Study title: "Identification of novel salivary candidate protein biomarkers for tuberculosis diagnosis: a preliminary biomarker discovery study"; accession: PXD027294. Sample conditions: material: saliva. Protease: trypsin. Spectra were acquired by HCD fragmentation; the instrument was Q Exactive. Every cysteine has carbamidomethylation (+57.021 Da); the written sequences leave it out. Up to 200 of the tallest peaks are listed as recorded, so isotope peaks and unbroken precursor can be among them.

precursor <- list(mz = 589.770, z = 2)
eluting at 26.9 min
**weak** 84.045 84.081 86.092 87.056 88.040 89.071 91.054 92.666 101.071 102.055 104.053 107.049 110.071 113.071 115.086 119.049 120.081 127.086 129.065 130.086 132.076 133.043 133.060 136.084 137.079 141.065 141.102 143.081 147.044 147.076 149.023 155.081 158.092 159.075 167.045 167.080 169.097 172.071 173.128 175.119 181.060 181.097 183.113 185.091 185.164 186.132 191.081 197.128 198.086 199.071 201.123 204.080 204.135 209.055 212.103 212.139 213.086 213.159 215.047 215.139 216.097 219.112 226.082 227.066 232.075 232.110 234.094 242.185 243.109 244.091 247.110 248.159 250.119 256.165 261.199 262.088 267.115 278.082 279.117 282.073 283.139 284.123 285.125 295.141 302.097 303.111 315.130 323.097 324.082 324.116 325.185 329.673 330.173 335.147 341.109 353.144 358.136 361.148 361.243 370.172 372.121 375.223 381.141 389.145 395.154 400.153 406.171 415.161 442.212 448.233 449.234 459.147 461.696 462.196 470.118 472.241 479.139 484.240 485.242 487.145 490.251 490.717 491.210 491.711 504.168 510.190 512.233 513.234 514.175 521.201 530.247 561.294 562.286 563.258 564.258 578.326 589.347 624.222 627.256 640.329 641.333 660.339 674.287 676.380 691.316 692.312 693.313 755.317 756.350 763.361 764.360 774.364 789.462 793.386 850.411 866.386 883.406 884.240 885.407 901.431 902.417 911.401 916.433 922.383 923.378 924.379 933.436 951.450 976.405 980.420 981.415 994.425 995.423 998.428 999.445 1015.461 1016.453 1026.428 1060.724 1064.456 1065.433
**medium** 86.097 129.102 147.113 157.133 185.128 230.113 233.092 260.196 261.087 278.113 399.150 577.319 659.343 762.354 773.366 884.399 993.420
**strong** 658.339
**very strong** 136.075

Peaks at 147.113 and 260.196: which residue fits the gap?
Spacing 113.083 -> leucine or isoleucine (L/I), residue mass 113.084.

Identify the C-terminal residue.
Lysine, K.

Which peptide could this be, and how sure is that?
YNQDPADDLK [very strong]

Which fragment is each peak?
[(84.045, "Q-NH3 immonium"), (84.081, "K-NH3 immonium"), (86.097, "L/I immonium"), (87.056, "N immonium"), (88.040, "D immonium"), (101.071, "Q immonium"), (129.102, "y1-H2O"), (130.086, "y1-NH3"), (136.075, "Y immonium"), (137.079, "Y immonium 13C"), (141.102, "int(PA-CO)"), (147.113, "y1"), (169.097, "int(PA)"), (185.091, "int(DP-CO)"), (213.086, "int(DP)"), (216.097, "int(QD-CO)"), (242.185, "y2-H2O"), (243.109, "int(NQ)"), (244.091, "int(QD)"), (250.119, "a2"), (260.196, "y2"), (261.087, "b2-NH3"), (261.199, "y2 13C"), (262.088, "b2-NH3 13C"), (278.113, "b2"), (279.117, "b2 13C"), (284.123, "int(DPA)"), (285.125, "int(DPA) 13C"), (302.097, "int(ADD)"), (329.673, "y6++"), (330.173, "y6++ 13C"), (358.136, "int(NQD)"), (375.223, "y3"), (389.145, "b3-NH3"), (399.150, "int(DPAD)"), (400.153, "int(DPAD) 13C"), (406.171, "b3"), (442.212, "y8-H2O++"), (472.241, "y4-H2O"), (490.251, "y4"), (504.168, "b4-NH3"), (512.233, "int(PADDL)"), (513.234, "int(PADDL) 13C"), (521.201, "b4"), (640.329, "y6-H2O"), (641.333, "y6-H2O 13C"), (658.339, "y6"), (659.343, "y6 13C"), (773.366, "y7"), (774.364, "y7 13C"), (883.406, "y8-H2O"), (884.399, "y8-NH3"), (885.407, "y8-NH3 13C"), (901.431, "y8"), (1015.461, "y9")]

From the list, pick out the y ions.
y1, y2, y3, y4, y6, y7, y8 and y9.

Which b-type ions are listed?
b2, b3 and b4.

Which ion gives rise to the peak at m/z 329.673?
m/z 329.673 corresponds to y6++, i.e. the last 6 residues (PADDLK), charge 2+.

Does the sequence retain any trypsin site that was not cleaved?
No.